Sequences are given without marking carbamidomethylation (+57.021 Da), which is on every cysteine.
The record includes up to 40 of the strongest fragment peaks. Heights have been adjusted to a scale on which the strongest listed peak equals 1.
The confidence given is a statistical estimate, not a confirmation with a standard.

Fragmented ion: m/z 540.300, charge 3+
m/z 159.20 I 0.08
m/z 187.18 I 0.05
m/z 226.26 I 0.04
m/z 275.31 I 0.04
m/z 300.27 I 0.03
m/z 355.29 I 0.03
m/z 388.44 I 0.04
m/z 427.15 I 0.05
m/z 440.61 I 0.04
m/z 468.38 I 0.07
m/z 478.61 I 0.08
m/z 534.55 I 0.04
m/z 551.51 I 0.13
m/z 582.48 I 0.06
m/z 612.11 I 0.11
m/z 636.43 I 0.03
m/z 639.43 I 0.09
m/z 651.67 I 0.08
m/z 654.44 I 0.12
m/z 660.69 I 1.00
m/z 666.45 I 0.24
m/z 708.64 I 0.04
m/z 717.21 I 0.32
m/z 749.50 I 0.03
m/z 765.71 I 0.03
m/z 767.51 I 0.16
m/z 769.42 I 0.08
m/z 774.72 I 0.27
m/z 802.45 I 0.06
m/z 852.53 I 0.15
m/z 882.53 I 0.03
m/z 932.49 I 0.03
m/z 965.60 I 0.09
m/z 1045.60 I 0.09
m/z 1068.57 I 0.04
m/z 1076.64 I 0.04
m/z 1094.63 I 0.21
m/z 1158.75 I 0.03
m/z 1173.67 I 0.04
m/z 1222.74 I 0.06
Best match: ADLPKELWDYLKK
Confidence: 99%
Alternatives: -
Mods: none | Elemental formula: C77H119N17O21 | Intensity explained: 80% | Backbone bonds with an ion: 11 of 12 | Neutral mass: 1617.878 Da
Ion assignments: 187.18 b2, 275.31 y2, 300.27 b3, 388.44 y3, 468.38 b8-H2O²⁺, 478.61 y11³⁺, 551.51 y4, 612.11 y9²⁺, 636.43 b6-H2O, 651.67 y10-H2O²⁺, 654.44 b6, 660.69 y10²⁺, 666.45 y5, 717.21 y11²⁺, 749.50 b7-H2O, 767.51 b7, 774.72 y12²⁺, 852.53 y6, 965.60 y7, 1068.57 b9, 1076.64 y8-H2O, 1094.63 y8, 1222.74 y9

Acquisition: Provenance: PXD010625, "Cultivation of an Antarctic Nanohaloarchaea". The study cultivates the Antarctic nanohaloarchaeon Candidatus Nanohaloarchaeum antarcticus and shows it depends on the haloarchaeal host Halorubrum lacusprofundi. Proteomics of an enrichment co-culture rich in the nanohaloarchaeon assessed its metabolic pathways and the very large SPEARE protein. Protein from one culture was separated by gel electrophoresis into molecular-weight slices, and each slice was analysed. Cell pellet bead-beaten in RIPA buffer; proteins separated on 3-8% Tris-acetate gel, silver-stained, sliced by size range, reduced, alkylated, trypsin-digested in gel; nanoLC-MS/MS on Orbitrap Fusion Lumos. Sample details: run type: fraction series; organism: Candidatus Nanohaloarchaeum antarcticus with Halorubrum lacusprofundi (enrichment co-culture); material: cells (whole cell protein extract); extract: SDS-PAGE gel slice, in-gel trypsin digest; fraction: gel slice 52-95 kDa. The proteins underwent trypsin digestion. Spectra were acquired on Orbitrap Fusion Lumos. Fragments were measured at unit resolution, so match them within 0.5 m/z.